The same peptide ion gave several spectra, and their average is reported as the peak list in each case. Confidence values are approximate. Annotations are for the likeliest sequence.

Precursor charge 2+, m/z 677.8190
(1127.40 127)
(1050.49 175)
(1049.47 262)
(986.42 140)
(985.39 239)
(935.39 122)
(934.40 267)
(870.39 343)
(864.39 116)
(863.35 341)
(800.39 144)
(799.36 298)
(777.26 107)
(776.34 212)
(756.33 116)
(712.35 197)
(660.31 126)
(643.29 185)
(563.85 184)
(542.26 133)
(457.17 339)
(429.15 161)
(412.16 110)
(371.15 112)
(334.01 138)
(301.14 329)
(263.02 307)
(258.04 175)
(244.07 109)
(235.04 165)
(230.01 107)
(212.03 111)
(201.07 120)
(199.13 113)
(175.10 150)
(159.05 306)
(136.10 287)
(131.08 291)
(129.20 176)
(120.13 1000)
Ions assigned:
* 244.07 = y2
* 301.14 = y3
* 429.15 = y4
* 542.26 = y5
* 776.34 = y7
* 863.35 = y8
* 934.40 = y9
* 1049.47 = y10
* 159.05 = b2
* 412.16 = y4-NH3
* 131.08 = a2
* 120.13 = F immonium
* 777.26 = y7 isotope
* 864.39 = y8 isotope
* 935.39 = y9 isotope
* 1050.49 = y10 isotope
Assignment: SAFDASSM[Oxidation]LQGPK (prob. 99%)
Mods: oxidation on M8
Formula: C57H91N15O21S
Monoisotopic mass: 1353.6235 Da
Share of listed intensity explained: 48%
Bonds covered: 9 of 12
Residues whose order the peaks leave open: S1-A2, S7-M8, P12-K13

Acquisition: Origin (species): Zea mays. Fragmentation type: HCD. Fragment m/z values are accurate only to about 0.5.